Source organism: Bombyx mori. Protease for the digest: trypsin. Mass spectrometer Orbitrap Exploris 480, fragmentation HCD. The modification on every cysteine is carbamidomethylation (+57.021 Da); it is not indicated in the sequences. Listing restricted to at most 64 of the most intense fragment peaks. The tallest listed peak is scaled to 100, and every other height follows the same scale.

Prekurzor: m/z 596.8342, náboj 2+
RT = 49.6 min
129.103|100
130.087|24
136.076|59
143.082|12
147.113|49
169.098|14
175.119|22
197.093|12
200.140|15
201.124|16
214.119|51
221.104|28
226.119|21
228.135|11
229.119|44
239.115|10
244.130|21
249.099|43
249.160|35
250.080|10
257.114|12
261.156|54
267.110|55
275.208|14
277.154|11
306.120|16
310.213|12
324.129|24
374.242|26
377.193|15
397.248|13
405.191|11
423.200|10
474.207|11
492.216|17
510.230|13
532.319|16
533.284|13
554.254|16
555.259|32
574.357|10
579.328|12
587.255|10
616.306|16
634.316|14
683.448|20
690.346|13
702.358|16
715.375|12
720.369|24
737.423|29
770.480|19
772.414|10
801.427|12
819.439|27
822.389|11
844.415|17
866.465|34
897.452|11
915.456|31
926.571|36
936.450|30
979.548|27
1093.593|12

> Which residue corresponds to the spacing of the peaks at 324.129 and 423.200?
It works out to 99.071, which fits valine (V) (residue mass 99.068).

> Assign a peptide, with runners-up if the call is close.
EHGVSPLVINK
How sure: probable, 90%

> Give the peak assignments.
129.103	y1-H2O
267.110	b2
261.156	y2
147.113	y1
249.099	b2-H2O
926.571	y9
819.439	b8
374.242	y3
130.087	y1-NH3
324.129	b3
720.369	b7
244.130	y2-NH3
683.448	y6
770.480	y7
306.120	b3-H2O
702.358	b7-H2O
532.319	y10++
397.248	int. VSPL
510.230	b5
801.427	b8-H2O
310.213	int. PLV
405.191	b4-H2O
423.200	b4
239.115	a2

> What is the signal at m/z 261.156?
m/z 261.156: y2, the last 2 residues (NK), charge 1+.

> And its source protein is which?
SCP domain-containing protein (778478, A0A8R2GC33), residues 38 to 48.

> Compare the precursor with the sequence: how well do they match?
The m/z calculates to 596.8379, so the error is -6.1 ppm.

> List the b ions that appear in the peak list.
b2, b3, b4, b5, b7 and b8.